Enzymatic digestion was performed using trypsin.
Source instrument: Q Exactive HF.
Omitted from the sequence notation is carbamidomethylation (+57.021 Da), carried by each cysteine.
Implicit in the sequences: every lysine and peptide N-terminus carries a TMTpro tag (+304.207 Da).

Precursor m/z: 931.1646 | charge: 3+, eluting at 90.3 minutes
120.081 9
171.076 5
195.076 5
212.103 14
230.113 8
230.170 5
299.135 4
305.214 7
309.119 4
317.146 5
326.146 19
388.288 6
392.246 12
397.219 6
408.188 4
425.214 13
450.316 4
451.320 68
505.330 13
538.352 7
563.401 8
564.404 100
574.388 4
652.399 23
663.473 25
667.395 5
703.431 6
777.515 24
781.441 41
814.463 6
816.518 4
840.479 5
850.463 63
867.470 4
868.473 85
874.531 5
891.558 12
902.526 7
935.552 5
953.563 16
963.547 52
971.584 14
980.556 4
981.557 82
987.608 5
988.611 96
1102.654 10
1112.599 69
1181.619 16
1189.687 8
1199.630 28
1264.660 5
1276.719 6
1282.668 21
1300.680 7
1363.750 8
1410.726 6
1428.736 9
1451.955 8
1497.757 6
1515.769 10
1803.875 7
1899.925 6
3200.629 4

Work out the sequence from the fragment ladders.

The precursor is at m/z 931.1646, its charge is 3+, and its neutral mass is 2790.472 Da.

Stepping through the y ions from the C-terminus, beginning from water plus a proton (19.018):
y1 451.320: +432.302 = K(+304.21)
y2 564.404: +113.084 = L/I
y3 663.473: +99.069 = V
y4 777.515: +114.042 = N
y5 891.558: +114.043 = N
y6 988.611: +97.053 = P
y7 1102.654: +114.043 = N
y8 1189.687: +87.033 = S
y9 1276.719: +87.032 = S
y10 1363.750: +87.031 = S
MH+ exceeds the last y ion by 1427.73, corresponding to a stretch that the mass alone does not identify

b series, read from the N-terminus, beginning at a proton (1.007):
b1 392.246: +391.239 = S with the terminal +304.21
b2 505.330: +113.084 = L/I
b3 652.399: +147.069 = F
b4 781.441: +129.042 = E
b5 868.473: +87.032 = S
b6 981.557: +113.084 = L/I
b7 1112.599: +131.042 = M
b8 1199.630: +87.031 = S
b9 1300.680: +101.050 = T
b10 1428.736: +128.056 = Q
b11 1515.769: +87.033 = S
b? 1803.875: +288.106 = a gap (could be C(+57.02) + Q, in either order)

So the match is SLFESIMSTQSSSNPNNVLK, and its mass works out to 2790.472 Da. Caveat: nothing in these steps tells L from I.

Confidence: 0.99
Matched peaks:
mz,ion
120.08,immonium F
212.10,NP internal
230.11,TQ internal
299.14,SNP internal
305.21,cleaved tag
317.15,STQ internal
326.15,NPN internal
392.25,b1
425.21,PNNV internal
451.32,y1
505.33,b2
564.40,y2
652.40,b3
663.47,y3
777.52,y4
781.44,b4
840.48,a5
850.46,b5-H2O
868.47,b5
874.53,y5-NH3
891.56,y5
953.56,a6
963.55,b6-H2O
971.58,y6-NH3
981.56,b6
988.61,y6
1102.65,y7
1112.60,b7
1181.62,b8-H2O
1189.69,y8
1199.63,b8
1276.72,y9
1282.67,b9-H2O
1300.68,b9
1363.75,y10
1410.73,b10-H2O
1428.74,b10
1497.76,b11-H2O
1515.77,b11
1803.88,b14